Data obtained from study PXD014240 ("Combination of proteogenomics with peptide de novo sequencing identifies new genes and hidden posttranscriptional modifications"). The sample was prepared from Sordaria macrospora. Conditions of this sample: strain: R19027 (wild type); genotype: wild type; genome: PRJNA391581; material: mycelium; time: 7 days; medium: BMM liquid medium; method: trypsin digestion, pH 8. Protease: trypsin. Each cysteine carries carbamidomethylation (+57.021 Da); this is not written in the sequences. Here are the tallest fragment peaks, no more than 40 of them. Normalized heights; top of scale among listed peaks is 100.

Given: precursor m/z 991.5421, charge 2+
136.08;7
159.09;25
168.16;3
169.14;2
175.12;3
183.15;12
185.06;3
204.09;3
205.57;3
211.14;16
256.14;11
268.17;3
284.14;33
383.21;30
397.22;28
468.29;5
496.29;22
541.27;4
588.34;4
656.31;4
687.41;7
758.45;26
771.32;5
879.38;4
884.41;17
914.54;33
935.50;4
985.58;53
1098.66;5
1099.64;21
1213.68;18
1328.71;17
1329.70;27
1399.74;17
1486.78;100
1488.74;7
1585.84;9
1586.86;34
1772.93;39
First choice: IPWVSADDIAGVAVQALTR
ID confidence: firm
Modified residues: none
Molecular formula: C89H144N24O27
Explained intensity: 79%
Backbone bonds with an ion: 13 of 18
Species: Sordaria macrospora
Observed mass: 1981.070 Da
Stretches of unproven order: I1-P2, G11-V12, Q15-T18
Ions assigned: 175.12 (y(1)), 588.34 (y(5)), 687.41 (y(6)), 758.45 (y(7)), 914.54 (y(9)), 985.58 (y(10)), 1098.66 (y(11)), 1213.68 (y(12)), 1328.71 (y(13)), 1399.74 (y(14)), 1486.78 (y(15)), 1585.84 (y(16)), 211.14 (b(2)), 397.22 (b(3)), 496.29 (b(4)), 884.41 (b(8)), 183.15 (a(2)), 468.29 (a(4)), 256.14 (PW-CO internal), 284.14 (PW internal), 383.21 (PWV internal), 656.31 (PWVSAD internal), 159.09 (Imm-W), 1329.70 (y(13) iso1)